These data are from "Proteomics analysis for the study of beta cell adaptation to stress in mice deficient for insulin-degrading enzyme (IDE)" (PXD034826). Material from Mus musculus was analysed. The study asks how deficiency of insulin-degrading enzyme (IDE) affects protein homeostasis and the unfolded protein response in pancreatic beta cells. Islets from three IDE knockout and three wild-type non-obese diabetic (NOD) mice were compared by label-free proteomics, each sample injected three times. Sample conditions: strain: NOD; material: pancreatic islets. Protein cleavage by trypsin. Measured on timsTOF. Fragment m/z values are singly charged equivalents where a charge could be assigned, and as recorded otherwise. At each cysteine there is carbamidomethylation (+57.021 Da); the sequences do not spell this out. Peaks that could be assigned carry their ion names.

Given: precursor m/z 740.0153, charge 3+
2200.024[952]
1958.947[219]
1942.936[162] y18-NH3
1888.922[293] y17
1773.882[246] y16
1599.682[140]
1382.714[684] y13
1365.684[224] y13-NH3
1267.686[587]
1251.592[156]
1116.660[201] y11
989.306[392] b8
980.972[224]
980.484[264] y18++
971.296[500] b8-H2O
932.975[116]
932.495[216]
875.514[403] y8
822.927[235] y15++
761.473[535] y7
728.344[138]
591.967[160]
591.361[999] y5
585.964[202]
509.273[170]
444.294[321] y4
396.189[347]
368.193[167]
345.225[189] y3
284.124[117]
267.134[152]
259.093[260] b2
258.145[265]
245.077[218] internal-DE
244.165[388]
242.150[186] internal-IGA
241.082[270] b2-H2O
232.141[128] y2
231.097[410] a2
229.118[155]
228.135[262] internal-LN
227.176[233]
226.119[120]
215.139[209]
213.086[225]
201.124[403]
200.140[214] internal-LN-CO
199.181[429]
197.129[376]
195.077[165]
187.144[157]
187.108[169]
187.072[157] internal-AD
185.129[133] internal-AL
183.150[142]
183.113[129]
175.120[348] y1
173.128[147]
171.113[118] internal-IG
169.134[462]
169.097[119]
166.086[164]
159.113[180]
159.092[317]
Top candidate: EEADEYVDIGALNGIFVLGR and a calcium ion in place of two protons (+37.947 Da), position not fixed by the fragments
Confidence: 90%
Protein's organism: Mus musculus
Neutral mass: 2217.024 Da